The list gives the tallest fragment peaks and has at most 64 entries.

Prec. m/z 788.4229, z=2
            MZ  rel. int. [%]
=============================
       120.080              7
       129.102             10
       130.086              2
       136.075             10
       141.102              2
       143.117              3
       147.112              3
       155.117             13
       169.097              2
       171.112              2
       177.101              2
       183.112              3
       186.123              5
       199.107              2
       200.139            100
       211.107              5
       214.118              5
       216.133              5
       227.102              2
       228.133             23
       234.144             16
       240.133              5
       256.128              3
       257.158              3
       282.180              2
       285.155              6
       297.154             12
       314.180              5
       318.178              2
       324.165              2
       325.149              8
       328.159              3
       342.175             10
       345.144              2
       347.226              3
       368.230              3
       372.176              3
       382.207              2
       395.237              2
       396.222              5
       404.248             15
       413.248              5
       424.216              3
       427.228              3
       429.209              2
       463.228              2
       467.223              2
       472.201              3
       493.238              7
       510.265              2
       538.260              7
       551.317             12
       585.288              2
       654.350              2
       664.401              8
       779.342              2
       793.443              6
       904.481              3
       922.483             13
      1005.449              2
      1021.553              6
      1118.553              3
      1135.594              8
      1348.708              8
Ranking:
1. [+57.0215]-GLGGVNVEELFGISK | weak, 45%
Explained peaks:
* 147.112 = y1
* 234.144 = y2
* 347.226 = y3
* 404.248 = y4
* 551.317 = y5
* 664.401 = y6
* 793.443 = y7
* 922.483 = y8
* 1021.553 = y9
* 1135.594 = y10
* 1348.708 = y13
* 228.133 = b2
* 285.155 = b3
* 342.175 = b4
* 654.350 = b7
* 129.102 = y1-H2O
* 130.086 = y1-NH3
* 216.133 = y2-H2O
* 904.481 = y8-H2O
* 324.165 = b4-H2O
* 538.260 = b6-NH3
* 200.139 = a2
* 257.158 = a3
* 314.180 = a4
* 143.117 = int(LG-CO)
* 171.112 = int(LG)
* 186.123 = int(VN-CO)
* 214.118 = int(VN)
* 318.178 = int(LFG)
* 328.159 = int(GGVN)
* 372.176 = int(EEL)
* 472.201 = int(NVEE)
* 120.080 = Imm-F

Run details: Sample conditions: genotype: wild type. Proteins were digested with trypsin. Fragmentation type: HCD.